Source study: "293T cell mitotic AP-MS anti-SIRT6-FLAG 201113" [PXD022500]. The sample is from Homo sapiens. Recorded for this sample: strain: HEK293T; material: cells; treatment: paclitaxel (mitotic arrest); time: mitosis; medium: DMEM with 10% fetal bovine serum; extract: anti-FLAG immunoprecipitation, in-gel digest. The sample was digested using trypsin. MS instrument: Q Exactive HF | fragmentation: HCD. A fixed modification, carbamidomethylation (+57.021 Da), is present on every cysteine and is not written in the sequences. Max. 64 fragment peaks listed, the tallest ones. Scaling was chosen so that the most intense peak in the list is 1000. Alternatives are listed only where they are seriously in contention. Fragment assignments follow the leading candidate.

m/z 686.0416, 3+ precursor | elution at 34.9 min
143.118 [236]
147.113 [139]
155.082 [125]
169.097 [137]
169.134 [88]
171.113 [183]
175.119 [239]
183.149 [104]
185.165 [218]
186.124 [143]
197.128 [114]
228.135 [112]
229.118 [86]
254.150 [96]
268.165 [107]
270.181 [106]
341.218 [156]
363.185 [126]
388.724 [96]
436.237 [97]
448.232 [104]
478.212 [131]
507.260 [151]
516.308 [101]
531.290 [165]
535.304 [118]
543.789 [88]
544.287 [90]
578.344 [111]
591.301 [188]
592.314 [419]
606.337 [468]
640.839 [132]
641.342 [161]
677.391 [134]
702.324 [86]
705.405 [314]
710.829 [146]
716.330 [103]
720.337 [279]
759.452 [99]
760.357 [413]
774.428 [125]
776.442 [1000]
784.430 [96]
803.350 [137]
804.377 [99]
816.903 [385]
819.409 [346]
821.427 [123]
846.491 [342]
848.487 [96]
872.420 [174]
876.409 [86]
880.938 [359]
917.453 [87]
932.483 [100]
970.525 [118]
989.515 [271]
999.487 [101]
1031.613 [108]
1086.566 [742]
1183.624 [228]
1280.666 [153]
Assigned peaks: b8 at 776.442 | y10 at 1086.566 | b6 at 606.337 | y11++ at 592.314 | y7 at 819.409 | b7 at 705.405 | y6 at 720.337 | y9 at 989.515 | a2 at 143.118 | y11 at 1183.624 | y5 at 591.301 | b2 at 171.113 | y12++ 13C at 641.342 | b4 at 341.218 | y12 at 1280.666 | y1 at 147.113 | int. AP at 169.097 | y12++ at 640.839 | y4 at 478.212 | y3 at 363.185 | int. PG at 155.082 | a6 at 578.344 | int. VAP at 268.165 | b3 at 270.181 | b8++ at 388.724 | y10++ 13C at 544.287 | y10++ at 543.789 | y6-H2O at 702.324 | int. VE at 229.118
Interpretation: AVVAQHVAPPPGIVEIDSEK
P(correct): 0.99
Molecular formula: C92H150N24O29
Explained intensity: 56%
Backbone bonds with an ion: 15 of 19
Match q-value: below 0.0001
Taxon: Homo sapiens
Precursor neutral mass: 2055.103 Da